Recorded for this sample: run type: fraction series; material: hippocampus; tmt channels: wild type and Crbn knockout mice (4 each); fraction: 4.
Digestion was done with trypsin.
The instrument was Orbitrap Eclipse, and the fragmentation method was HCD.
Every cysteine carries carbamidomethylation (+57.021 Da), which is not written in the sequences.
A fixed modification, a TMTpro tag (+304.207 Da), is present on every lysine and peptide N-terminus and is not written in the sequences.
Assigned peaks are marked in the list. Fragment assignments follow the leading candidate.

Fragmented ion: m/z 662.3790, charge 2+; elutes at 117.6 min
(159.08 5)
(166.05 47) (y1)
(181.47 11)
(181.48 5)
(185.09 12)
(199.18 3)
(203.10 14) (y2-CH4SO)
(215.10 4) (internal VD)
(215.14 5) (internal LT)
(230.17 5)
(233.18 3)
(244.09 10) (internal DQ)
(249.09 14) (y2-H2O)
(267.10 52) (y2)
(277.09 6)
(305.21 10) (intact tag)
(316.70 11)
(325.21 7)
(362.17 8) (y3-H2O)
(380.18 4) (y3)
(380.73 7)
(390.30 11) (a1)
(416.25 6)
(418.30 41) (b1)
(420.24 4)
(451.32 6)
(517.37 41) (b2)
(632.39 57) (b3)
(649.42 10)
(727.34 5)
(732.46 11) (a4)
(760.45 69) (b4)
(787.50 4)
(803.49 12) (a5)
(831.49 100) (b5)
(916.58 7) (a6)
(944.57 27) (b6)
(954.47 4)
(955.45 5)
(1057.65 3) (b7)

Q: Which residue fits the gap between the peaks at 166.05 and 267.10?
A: Gap 101.05: threonine (T), residue mass 101.05.

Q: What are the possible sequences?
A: LVDQALLTM[+15.9949]
Est. probability: 0.99

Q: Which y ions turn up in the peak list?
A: y1, y2 and y3.

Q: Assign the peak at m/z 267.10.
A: At m/z 267.10 the ion is y2, which denotes the last 2 residues (TM), charge 1+.

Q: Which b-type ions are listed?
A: b1, b2, b3, b4, b5, b6 and b7.

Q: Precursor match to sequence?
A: Computed m/z 662.3793, giving -0.4 ppm error.